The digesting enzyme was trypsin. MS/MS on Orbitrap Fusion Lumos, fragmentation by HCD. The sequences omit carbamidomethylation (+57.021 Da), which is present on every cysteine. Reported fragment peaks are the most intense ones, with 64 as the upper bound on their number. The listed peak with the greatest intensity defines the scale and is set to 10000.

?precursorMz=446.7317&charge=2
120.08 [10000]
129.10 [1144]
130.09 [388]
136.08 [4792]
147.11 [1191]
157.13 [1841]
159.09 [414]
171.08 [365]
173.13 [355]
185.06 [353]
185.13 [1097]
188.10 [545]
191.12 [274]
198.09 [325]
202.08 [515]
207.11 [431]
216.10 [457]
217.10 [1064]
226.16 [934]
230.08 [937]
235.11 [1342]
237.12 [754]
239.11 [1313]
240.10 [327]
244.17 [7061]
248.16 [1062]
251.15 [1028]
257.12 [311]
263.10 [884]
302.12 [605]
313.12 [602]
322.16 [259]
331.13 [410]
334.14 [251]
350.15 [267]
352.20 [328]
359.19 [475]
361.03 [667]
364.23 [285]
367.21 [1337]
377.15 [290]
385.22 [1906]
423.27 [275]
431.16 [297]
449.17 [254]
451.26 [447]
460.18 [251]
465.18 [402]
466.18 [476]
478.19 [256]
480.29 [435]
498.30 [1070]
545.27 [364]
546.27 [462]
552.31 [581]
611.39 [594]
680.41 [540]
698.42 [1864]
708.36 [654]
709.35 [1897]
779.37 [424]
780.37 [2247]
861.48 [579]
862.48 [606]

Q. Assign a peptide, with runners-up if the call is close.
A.
1) IAYWDPK - firm, 99%

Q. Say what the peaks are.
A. 244.17 y2, 136.08 imm. Y, 157.13 a2, 147.11 y1, 129.10 y1-H2O, 185.13 b2, 226.16 y2-H2O, 359.19 y3, 779.37 y6, 159.09 imm. W, 465.18 internal YWD, 130.09 y1-NH3, 545.27 y4